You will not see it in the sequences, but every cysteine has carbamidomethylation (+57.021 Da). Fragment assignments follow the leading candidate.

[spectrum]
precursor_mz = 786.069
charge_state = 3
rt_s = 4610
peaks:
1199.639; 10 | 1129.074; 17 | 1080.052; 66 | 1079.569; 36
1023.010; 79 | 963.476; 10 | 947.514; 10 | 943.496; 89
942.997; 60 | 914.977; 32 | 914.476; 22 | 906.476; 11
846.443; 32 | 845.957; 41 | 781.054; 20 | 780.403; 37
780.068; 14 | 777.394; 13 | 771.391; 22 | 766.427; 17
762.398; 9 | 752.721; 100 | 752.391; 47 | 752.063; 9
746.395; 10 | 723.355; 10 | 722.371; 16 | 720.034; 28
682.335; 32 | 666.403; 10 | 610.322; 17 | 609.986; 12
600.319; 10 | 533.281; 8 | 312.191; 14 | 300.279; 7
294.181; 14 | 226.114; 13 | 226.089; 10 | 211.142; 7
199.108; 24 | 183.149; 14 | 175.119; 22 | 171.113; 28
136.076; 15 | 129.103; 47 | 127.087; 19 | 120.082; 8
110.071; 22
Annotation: {"immonium H": 110.071, "immonium F": 120.082, "a2": 171.113, "y1": 175.119, "b2": 199.108, "b3-H2O": 294.181, "b3": 312.191, "y5": 533.281, "y18(3+)": 682.335, "y19(3+)": 720.034, "precursor-H2O(3+)": 780.068, "precursor-NH3(3+)": 780.403, "y15(2+)": 845.957, "y16(2+)": 914.476, "y16(2+) iso1": 914.977, "y17(2+)": 942.997, "y17(2+) iso1": 943.496, "y9": 947.514, "y18(2+)": 1023.010}
Best hit: TPLCGHCNSIIRGPFLVAMGR 0.90
Modified residues: only the fixed ones; Elemental formula: C101H166N32O27S3; Monoisotopic mass: 2355.1762 Da; Bonds covered: 8 of 20; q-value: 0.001; Precursor neutral mass: 2355.185 Da

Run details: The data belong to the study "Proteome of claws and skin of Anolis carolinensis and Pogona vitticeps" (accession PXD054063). Species listed for the study: Anolis carolinensis and Pogona vitticeps. Sample conditions: material: back skin. The protein sample was treated with trypsin for digestion. Precursors were fragmented using HCD; instrument: Orbitrap Exploris 480.